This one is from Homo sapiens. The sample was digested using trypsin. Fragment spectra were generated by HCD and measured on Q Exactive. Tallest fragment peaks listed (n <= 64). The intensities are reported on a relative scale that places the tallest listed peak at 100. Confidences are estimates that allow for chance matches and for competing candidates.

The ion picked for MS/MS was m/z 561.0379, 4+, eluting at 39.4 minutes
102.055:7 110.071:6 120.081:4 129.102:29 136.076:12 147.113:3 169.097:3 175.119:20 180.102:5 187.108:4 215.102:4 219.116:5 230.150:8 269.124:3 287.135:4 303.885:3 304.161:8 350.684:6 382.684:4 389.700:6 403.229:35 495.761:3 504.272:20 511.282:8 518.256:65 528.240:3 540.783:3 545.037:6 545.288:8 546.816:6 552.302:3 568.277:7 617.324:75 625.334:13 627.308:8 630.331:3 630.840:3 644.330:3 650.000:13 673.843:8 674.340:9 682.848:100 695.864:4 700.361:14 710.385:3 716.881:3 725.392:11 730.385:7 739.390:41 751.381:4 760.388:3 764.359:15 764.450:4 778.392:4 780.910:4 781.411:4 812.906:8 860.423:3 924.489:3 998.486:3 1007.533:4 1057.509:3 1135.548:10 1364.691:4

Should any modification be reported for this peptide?
Yep: oxidation on M13.

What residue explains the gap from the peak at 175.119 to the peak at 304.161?
Observed 129.042, residue mass 129.043, matched to glutamate (E).

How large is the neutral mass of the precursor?
2240.122 Da, the result of (m/z minus 1.00728) times 4.

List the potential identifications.
TKHRLQNEIEDLM[Oxidation]VDVER
Est. probability: 99%
Could also be: n/a

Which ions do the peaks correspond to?
E immonium	102.055
H immonium	110.071
y1	175.119
VD-CO internal	187.108
VD internal	215.102
b2	230.150
y2-NH3	287.135
y2	304.161
y6-CH4SO^2+	350.684
y6^2+	382.684
y3	403.229
b8-NH3^2+	495.761
b8^2+	504.272
y4	518.256
prec-CH4SO^4+	545.037
prec-CH4SO^4+ iso1	545.288
b9-NH3^2+	552.302
y5	617.324
b10^2+	625.334
b11-H2O^2+	673.843
b11-NH3^2+	674.340
b11^2+	682.848
y6-CH4SO	700.361
b12-H2O^2+	730.385
b12^2+	739.390
y6	764.359
b6	764.450
b13^2+	812.906
y7-NH3	860.423
b8	1007.533
y9-CH4SO	1057.509
b11	1364.691

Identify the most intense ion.
At m/z 682.848: b11^2+, corresponding to the first 11 residues (TKHRLQNEIED), charge 2+.

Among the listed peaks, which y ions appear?
y1, y2, y3, y4, y5 and y6.

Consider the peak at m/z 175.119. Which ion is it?
m/z 175.119 represents y1, namely the last residue (R), charge 1+.